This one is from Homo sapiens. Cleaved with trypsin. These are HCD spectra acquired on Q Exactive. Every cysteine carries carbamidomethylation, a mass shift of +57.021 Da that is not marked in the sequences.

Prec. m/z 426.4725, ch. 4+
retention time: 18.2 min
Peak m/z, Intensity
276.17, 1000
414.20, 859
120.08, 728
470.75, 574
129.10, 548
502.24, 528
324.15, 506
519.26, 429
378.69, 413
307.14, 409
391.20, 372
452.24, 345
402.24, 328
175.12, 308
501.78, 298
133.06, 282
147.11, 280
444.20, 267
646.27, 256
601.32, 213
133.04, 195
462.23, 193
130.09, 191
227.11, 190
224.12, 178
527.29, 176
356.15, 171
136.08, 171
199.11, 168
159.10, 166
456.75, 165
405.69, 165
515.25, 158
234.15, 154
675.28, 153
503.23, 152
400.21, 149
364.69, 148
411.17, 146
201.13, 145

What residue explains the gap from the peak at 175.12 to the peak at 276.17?
The gap comes to 101.05. The residue that fits is threonine (T), residue mass 101.05.

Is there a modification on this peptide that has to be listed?
No reportable modification.

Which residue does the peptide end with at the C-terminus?
Arginine [R].

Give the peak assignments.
[(175.12, "y1"), (276.17, "y2"), (378.69, "b7^2"), (391.20, "y3"), (405.69, "b8-NH3^2"), (414.20, "b8^2"), (462.23, "b9-NH3^2"), (470.75, "b9^2"), (519.26, "y4"), (527.29, "b10^2")]

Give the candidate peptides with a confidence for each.
  NPVHNGHALLMQDTR (prob. 0.99)

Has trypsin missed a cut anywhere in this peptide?
The peptide contains none.